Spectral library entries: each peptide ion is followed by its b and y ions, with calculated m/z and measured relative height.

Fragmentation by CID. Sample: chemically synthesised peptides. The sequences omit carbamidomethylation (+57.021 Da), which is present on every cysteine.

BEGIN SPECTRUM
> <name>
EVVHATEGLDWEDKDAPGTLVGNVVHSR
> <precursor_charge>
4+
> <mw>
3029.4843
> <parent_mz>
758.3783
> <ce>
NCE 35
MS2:
237.801;5 y6³⁺
249.643;2 y4²⁺
262.151;9 y2
268.645;1 b5²⁺
289.831;1 y8³⁺
299.177;6 y5²⁺
327.526;1 y9³⁺
328.187;4 b3
356.198;5 y6²⁺
380.216;2 y11³⁺
383.690;2 b7²⁺
384.709;27 y7²⁺
399.210;21 y3
412.201;2 b8²⁺
434.243;15 y8²⁺
436.246;2 y13³⁺
465.246;9 b4
474.588;6 y14³⁺
490.785;8 y9²⁺
498.278;59 y4
517.286;15 y15³⁺
526.256;5 b10²⁺
536.283;9 b5
537.255;4 b14³⁺
541.309;2 y10²⁺
555.629;9 y16³⁺
569.820;6 y11²⁺
575.597;5 b15³⁺
597.347;20 y5
598.643;9 y17³⁺
599.276;5 b16³⁺
618.346;24 y12²⁺
619.296;16 b11²⁺
631.627;5 b17³⁺
637.330;11 b6
650.634;9 b18³⁺
653.865;22 y13²⁺
660.669;100 y18³⁺
684.317;28 b19³⁺
699.012;22 y19³⁺
711.390;79 y6
722.011;11 b20³⁺
736.706;24 y20³⁺
741.331;49 b13²⁺
766.373;7 b7
768.411;87 y7
774.041;5 b22³⁺
775.426;13 y15²⁺
798.728;11 y22³⁺
805.378;13 b14²⁺
812.056;11 b23³⁺
823.394;11 b8
832.939;86 y16²⁺
845.078;20 b24³⁺
856.089;65 y24³⁺
862.892;19 b15²⁺
867.480;42 y8
878.101;13 b25³⁺
897.461;15 y17²⁺
898.410;45 b16²⁺
901.776;71 y25³⁺
923.787;28 b26³⁺
934.798;28 y26³⁺
936.479;19 b9
946.937;7 b17²⁺
952.798;16 b27³⁺
967.821;13 y27³⁺
975.447;12 b18²⁺
980.564;11 y9
990.500;11 y18²⁺
1025.971;22 b19²⁺
1051.505;27 b10
1081.611;2 y10
1082.513;45 b20²⁺
1104.556;4 y20²⁺
1132.047;9 b21²⁺
1133.067;6 y21²⁺
1138.633;4 y11
1160.558;5 b22²⁺
1197.588;1 y22²⁺
1217.580;7 b23²⁺
1235.686;6 y12
1237.585;5 b11
1248.112;2 y23²⁺
1283.630;2 y24²⁺
1352.160;1 y25²⁺
1366.627;4 b12
1481.654;6 b13
END SPECTRUM

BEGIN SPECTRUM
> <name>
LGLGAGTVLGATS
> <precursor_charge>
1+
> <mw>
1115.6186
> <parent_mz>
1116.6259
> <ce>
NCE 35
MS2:
412.255;2 b5
448.240;2 y5
570.325;4 b7
669.393;6 b8
782.477;21 b9
839.499;8 b10
910.536;31 b11
1011.583;100 b12
END SPECTRUM

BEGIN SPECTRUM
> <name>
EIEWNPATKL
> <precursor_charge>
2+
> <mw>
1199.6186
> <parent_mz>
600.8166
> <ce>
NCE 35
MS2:
243.134;8 b2
260.197;18 y2
361.245;10 y3
372.177;7 b3
415.232;6 y7²⁺
432.282;4 y4
479.753;12 y8²⁺
529.334;50 y5
535.269;33 b9²⁺
536.295;7 y9²⁺
558.256;17 b4
643.377;100 y6
672.299;6 b5
829.457;25 y7
840.389;3 b7
941.436;11 b8
958.499;26 y8
1069.531;3 b9
END SPECTRUM

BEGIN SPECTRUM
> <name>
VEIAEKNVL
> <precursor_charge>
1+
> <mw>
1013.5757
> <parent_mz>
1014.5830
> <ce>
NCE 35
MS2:
342.202;2 b3
413.239;2 b4
473.308;7 y4
542.282;18 b5
602.351;6 y5
670.377;10 b6
673.388;4 y6
784.420;25 b7
786.472;8 y7
883.488;100 b8
END SPECTRUM